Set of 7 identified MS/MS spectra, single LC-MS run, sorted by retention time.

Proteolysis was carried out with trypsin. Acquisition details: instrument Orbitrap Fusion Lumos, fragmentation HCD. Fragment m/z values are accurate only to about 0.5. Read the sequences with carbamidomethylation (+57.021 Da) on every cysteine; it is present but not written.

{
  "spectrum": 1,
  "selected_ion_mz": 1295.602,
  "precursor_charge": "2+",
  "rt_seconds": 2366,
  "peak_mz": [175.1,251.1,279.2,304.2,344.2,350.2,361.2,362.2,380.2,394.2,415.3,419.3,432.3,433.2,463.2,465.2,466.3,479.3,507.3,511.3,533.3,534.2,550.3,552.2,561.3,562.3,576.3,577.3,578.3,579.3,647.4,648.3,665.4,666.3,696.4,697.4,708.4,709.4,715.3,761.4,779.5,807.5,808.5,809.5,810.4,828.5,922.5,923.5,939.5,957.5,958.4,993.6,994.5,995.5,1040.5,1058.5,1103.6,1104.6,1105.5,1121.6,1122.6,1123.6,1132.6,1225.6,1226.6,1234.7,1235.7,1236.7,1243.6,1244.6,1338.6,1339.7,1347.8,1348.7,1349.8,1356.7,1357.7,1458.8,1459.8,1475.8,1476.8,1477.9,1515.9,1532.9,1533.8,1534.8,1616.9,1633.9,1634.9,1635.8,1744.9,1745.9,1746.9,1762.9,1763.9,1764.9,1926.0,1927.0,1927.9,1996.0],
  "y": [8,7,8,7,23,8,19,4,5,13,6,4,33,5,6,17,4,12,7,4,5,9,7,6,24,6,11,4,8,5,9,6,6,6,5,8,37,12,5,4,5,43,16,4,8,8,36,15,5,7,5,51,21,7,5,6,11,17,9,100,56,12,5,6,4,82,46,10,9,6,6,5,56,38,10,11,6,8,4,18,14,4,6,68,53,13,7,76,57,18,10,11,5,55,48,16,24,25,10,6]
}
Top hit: LDDYASYETGQLIQADVFEAGER (near certain, 99%)
Modifications: none
Calculated mass: 2589.1871 Da
Backbone bonds with an ion: 20 of 22
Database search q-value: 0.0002
Neutral mass: 2589.189 Da
Stretches of unproven order: L1-D3
Assignments: y1 = 175.1, y2 = 304.2, y3 = 361.2, y4 = 432.3, y5 = 561.3, y6 = 708.4, y7 = 807.5, y8 = 922.5, y9 = 993.6, y10 = 1121.6, y11 = 1234.7, y12 = 1347.8, y13 = 1475.8, y14 = 1532.9, y15 = 1633.9, y16 = 1762.9, y17 = 1926.0, b3 = 344.2, b4 = 507.3, b5 = 578.3, b6 = 665.4, b7 = 828.5, b8 = 957.5, b9 = 1058.5, b11 = 1243.6, b12 = 1356.7, y4-NH3 = 415.3, y10-H2O = 1103.6, y10-NH3 = 1104.6, y13-NH3 = 1458.8, y14-NH3 = 1515.9, y15-NH3 = 1616.9, y16-H2O = 1744.9, y18-NH3 = 1996.0, b6-H2O = 647.4, b7-H2O = 810.4, b8-H2O = 939.5, b9-H2O = 1040.5, b11-H2O = 1225.6, b12-H2O = 1338.6, a4 = 479.3, a5 = 550.3, y3 M+1 = 362.2, y4 M+1 = 433.2, y5 M+1 = 562.3, y6 M+1 = 709.4, y7 M+1 = 808.5, y8 M+1 = 923.5, b8 M+1 = 958.4, y9 M+1 = 994.5, y10-NH3 M+1 = 1105.5, y10 M+1 = 1122.6, y11 M+1 = 1235.7, b11 M+1 = 1244.6, y12 M+1 = 1348.7, b12 M+1 = 1357.7, y13-NH3 M+1 = 1459.8, y13 M+1 = 1476.8, y14 M+1 = 1533.8, y15 M+1 = 1634.9, y16 M+1 = 1763.9, y17 M+1 = 1927.0

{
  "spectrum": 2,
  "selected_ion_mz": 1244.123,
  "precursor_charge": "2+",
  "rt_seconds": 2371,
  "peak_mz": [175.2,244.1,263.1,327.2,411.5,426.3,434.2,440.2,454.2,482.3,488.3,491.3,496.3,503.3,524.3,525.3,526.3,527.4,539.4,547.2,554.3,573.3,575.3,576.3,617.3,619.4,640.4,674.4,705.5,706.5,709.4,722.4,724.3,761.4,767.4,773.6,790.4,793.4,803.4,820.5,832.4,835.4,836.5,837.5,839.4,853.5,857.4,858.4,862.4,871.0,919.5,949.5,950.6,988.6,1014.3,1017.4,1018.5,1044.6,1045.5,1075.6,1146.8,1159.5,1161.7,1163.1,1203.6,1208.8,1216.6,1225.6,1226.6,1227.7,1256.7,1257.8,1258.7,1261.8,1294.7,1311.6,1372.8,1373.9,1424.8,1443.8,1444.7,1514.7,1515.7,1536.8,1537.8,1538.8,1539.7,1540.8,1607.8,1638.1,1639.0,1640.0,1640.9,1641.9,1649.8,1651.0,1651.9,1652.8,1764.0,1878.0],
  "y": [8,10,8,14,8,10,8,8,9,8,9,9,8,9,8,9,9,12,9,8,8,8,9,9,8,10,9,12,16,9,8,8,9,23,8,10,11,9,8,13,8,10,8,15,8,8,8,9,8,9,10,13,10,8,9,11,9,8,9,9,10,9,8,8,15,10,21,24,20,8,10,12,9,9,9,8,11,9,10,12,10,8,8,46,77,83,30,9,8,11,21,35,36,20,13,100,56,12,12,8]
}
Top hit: YVAEFNLPEYDAGVLTTTGVTAR (near certain, 99%)
Modifications: none
Calculated mass: 2486.2329 Da
Backbone bonds with an ion: 12 of 22
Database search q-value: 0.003
Neutral mass: 2486.231 Da
Stretches of unproven order: Y1-V2, A3-F5, P8-E9, G13-V14, L15-T16, G19-A22
Assignments: y1 = 175.2, y5 = 503.3, y7 = 705.5, y9 = 919.5, y11 = 1075.6, y12 = 1146.8, y13 = 1261.8, y14 = 1424.8, y16 = 1651.0, y17 = 1764.0, y18 = 1878.0, b2 = 263.1, b6 = 724.3, b7 = 837.5, y15-NH3 = 1536.8, b7-NH3 = 820.5, b9-H2O = 1045.5, y16 M+1 = 1651.9

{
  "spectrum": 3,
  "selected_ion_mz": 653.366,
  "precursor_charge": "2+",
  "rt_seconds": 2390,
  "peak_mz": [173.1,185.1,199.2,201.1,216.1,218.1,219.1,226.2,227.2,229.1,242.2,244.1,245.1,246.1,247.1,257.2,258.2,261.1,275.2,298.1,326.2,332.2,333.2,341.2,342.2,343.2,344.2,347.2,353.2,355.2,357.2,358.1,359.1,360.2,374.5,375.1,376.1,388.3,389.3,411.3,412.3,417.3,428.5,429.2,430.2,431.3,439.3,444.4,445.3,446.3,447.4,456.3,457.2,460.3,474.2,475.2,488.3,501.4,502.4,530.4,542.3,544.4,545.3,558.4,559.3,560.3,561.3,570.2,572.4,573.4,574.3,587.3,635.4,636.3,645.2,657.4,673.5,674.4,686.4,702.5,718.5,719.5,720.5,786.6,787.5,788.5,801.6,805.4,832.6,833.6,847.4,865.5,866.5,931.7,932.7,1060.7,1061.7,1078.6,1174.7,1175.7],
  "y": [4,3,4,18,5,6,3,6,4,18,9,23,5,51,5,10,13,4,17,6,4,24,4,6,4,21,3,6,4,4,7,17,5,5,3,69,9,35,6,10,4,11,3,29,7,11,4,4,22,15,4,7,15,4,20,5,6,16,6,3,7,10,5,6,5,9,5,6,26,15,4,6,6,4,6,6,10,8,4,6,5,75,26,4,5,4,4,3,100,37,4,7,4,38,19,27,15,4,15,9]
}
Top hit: MNEVIFAIIQK (near certain, 99%)
Modifications: none
Calculated mass: 1304.7162 Da
Backbone bonds with an ion: 9 of 10
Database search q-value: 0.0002
Neutral mass: 1304.717 Da
Stretches of unproven order: Q10-K11
Assignments: y2 = 275.2, y3 = 388.3, y4 = 501.4, y5 = 572.4, y6 = 719.5, y7 = 832.6, y8 = 931.7, y9 = 1060.7, y10 = 1174.7, b2 = 246.1, b3 = 375.1, b4 = 474.2, b5 = 587.3, b7 = 805.4, y2-H2O = 257.2, y2-NH3 = 258.2, y6-NH3 = 702.5, b2-NH3 = 229.1, b3-H2O = 357.2, b3-NH3 = 358.1, b4-H2O = 456.3, b4-NH3 = 457.2, b7-H2O = 787.5, a2 = 218.1, a3 = 347.2, b3-NH3 M+1 = 359.1, b3 M+1 = 376.1, y3 M+1 = 389.3, b4 M+1 = 475.2, y4 M+1 = 502.4, y6 M+1 = 720.5, y7 M+1 = 833.6, y8 M+1 = 932.7, y9 M+1 = 1061.7, y10 M+1 = 1175.7

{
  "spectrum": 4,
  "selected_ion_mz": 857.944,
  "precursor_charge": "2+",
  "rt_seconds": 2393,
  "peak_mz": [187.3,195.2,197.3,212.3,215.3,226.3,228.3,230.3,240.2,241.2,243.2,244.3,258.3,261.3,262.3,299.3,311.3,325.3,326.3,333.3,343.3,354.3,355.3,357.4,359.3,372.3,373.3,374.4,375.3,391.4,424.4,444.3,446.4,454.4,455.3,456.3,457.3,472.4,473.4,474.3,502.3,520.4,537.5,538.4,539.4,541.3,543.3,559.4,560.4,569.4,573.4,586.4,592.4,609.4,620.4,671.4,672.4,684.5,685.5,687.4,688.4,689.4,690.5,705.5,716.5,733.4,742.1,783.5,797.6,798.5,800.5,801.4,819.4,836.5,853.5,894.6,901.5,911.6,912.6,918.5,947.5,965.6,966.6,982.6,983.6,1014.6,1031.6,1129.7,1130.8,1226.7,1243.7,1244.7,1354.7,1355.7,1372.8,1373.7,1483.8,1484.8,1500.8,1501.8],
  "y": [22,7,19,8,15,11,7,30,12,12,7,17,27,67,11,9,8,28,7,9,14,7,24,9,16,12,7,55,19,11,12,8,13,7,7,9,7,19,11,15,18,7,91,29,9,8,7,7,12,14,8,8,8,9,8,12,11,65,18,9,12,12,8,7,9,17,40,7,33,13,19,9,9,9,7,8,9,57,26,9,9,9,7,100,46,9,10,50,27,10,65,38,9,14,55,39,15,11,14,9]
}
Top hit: LTQENFANLFYLNK (near certain, 99%)
Modifications: none
Calculated mass: 1713.8726 Da
Backbone bonds with an ion: 11 of 13
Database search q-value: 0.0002
Neutral mass: 1713.873 Da
Stretches of unproven order: L1-T2, N13-K14
Assignments: y2 = 261.3, y3 = 374.4, y4 = 537.5, y5 = 684.5, y6 = 797.6, y7 = 911.6, y7++ = 456.3, y8 = 982.6, y9 = 1129.7, y10 = 1243.7, y11 = 1372.8, y12 = 1500.8, b2 = 215.3, b3 = 343.3, b4 = 472.4, b5 = 586.4, b6 = 733.4, b8 = 918.5, b9 = 1031.6, y2-H2O = 243.2, y2-NH3 = 244.3, y3-NH3 = 357.4, y4-NH3 = 520.4, y7-NH3 = 894.6, y8-NH3 = 965.6, y10-NH3 = 1226.7, y11-NH3 = 1355.7, y12-H2O++ = 742.1, b2-H2O = 197.3, b3-H2O = 325.3, b4-H2O = 454.4, b5-NH3 = 569.4, b6-NH3 = 716.5, b8-NH3 = 901.5, b9-NH3 = 1014.6, a2 = 187.3, a4 = 444.3, a6 = 705.5, y3 M+1 = 375.3, y4 M+1 = 538.4, y5 M+1 = 685.5, y6 M+1 = 798.5, y7 M+1 = 912.6, y8 M+1 = 983.6, y9 M+1 = 1130.8, y10 M+1 = 1244.7, y11 M+1 = 1373.7, y12 M+1 = 1501.8

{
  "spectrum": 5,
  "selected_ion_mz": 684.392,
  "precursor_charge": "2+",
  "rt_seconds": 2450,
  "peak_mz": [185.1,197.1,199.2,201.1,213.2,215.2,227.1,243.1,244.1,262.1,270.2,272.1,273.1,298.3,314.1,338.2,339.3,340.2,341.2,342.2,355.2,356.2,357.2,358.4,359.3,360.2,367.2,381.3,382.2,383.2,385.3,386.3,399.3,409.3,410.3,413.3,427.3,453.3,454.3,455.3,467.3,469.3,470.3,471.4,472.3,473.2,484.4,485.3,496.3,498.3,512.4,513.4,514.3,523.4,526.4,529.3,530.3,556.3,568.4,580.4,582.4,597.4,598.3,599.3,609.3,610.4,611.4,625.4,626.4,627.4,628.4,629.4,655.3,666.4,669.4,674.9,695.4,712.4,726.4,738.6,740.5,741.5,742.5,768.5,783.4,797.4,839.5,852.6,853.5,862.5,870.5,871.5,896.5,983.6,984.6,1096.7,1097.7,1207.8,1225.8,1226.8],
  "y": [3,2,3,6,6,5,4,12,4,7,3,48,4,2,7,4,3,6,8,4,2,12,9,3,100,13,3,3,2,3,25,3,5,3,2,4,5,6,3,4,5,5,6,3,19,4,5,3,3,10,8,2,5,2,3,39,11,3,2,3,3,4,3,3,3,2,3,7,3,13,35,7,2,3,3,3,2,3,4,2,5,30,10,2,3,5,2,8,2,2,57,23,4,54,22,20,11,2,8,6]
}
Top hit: AAELLELVGLPDK (near certain, 99%)
Modifications: none
Calculated mass: 1366.7708 Da
Backbone bonds with an ion: 10 of 12
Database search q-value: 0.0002
Neutral mass: 1366.769 Da
Stretches of unproven order: D12-K13
Assignments: y2 = 262.1, y3 = 359.3, y4 = 472.3, y5 = 529.3, y6 = 628.4, y7 = 741.5, y8 = 870.5, y9 = 983.6, y10 = 1096.7, y11 = 1225.8, b3 = 272.1, b4 = 385.3, b5 = 498.3, b6 = 627.4, b7 = 740.5, b8 = 839.5, b9 = 896.5, y3-H2O = 341.2, y4-NH3 = 455.3, y5-NH3 = 512.4, y6-NH3 = 611.4, y8-H2O = 852.6, y11-H2O = 1207.8, b4-H2O = 367.2, b6-H2O = 609.3, a5 = 470.3, y3 M+1 = 360.2, b4 M+1 = 386.3, y4 M+1 = 473.2, y5-NH3 M+1 = 513.4, y5 M+1 = 530.3, y6 M+1 = 629.4, y7 M+1 = 742.5, y8 M+1 = 871.5, y9 M+1 = 984.6, y10 M+1 = 1097.7, y11 M+1 = 1226.8

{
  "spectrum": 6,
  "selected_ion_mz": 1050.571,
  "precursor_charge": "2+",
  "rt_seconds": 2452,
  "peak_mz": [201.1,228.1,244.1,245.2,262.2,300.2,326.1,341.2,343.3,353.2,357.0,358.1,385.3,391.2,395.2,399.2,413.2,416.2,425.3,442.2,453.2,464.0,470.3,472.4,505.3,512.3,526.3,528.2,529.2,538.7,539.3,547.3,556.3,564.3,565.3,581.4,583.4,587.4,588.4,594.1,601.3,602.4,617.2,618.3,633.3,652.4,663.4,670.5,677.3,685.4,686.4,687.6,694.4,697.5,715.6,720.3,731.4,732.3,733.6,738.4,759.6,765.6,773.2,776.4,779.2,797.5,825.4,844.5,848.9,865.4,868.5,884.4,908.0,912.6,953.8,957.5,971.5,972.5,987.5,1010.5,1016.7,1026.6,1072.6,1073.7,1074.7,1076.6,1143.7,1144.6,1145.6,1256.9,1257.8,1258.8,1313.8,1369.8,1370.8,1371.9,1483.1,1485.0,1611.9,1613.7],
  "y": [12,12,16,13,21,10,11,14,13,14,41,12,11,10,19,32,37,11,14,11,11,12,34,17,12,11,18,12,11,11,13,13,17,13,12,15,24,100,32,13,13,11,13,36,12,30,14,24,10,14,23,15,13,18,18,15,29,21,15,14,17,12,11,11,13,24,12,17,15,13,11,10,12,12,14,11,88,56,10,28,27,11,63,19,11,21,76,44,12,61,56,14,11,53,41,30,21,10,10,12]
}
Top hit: FNINEIIIATPTADPTTLR (near certain, 99%)
Modifications: none
Calculated mass: 2099.1263 Da
Backbone bonds with an ion: 9 of 18
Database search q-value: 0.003
Neutral mass: 2099.127 Da
Stretches of unproven order: F1-N2, I3-N4, P11-D14, P15-R19
Assignments: y5 = 587.4, y9 = 971.5, y10 = 1072.6, y11 = 1143.7, y12 = 1256.9, y13 = 1369.8, y15 = 1611.9, b2 = 262.2, b5 = 618.3, b6 = 731.4, b7 = 844.5, b8 = 957.5, b2-H2O = 244.1, b5-NH3 = 601.3, b9-H2O = 1010.5, y4-H2O or b4-NH3 = 472.4, y6-NH3 or y13++ = 685.4, y5 M+1 = 588.4, y9 M+1 = 972.5, y10 M+1 = 1073.7, y11 M+1 = 1144.6, y12 M+1 = 1257.8, y13 M+1 = 1370.8

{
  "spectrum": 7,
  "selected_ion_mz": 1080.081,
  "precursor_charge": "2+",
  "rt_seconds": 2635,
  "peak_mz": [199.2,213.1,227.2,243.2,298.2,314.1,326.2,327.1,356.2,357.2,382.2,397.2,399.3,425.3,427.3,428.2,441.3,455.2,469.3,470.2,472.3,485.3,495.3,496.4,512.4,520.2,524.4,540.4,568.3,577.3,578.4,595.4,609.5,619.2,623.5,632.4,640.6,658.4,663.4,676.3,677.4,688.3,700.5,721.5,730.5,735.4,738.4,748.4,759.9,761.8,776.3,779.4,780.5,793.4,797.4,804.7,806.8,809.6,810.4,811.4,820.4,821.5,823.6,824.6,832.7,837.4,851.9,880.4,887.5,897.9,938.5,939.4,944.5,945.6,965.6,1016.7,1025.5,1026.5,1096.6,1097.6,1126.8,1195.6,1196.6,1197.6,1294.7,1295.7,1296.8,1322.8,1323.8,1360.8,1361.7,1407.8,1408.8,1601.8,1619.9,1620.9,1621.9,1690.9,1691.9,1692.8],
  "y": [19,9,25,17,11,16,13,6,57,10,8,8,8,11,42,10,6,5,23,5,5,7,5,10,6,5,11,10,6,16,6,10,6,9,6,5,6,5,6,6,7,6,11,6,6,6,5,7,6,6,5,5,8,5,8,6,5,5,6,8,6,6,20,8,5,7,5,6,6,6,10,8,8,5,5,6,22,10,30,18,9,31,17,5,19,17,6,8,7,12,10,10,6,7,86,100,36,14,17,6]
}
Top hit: IIELAPDIVVASDFVSDDIK (near certain, 99%)
Modifications: none
Calculated mass: 2158.1409 Da
Backbone bonds with an ion: 13 of 19
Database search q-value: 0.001
Neutral mass: 2158.147 Da
Stretches of unproven order: P6-D7, S16-K20
Assignments: y5 = 577.3, y6 = 676.3, y7 = 823.6, y8 = 938.5, y9 = 1025.5, y10 = 1096.6, y11 = 1195.6, y12 = 1294.7, y13 = 1407.8, y15 = 1619.9, y15++ = 810.4, y16 = 1690.9, b2 = 227.2, b3 = 356.2, b4 = 469.3, b5 = 540.4, y2-NH3 = 243.2, y4-H2O = 472.3, y6-H2O = 658.4, y15-H2O = 1601.8, a2 = 199.2, a4 = 441.3, a5 = 512.4, a6 = 609.5, b3 M+1 = 357.2, b4 M+1 = 470.2, y5 M+1 = 578.4, y7 M+1 = 824.6, y9 M+1 = 1026.5, y10 M+1 = 1097.6, y11 M+1 = 1196.6, y12 M+1 = 1295.7, y13 M+1 = 1408.8, y15 M+1 = 1620.9, y16 M+1 = 1691.9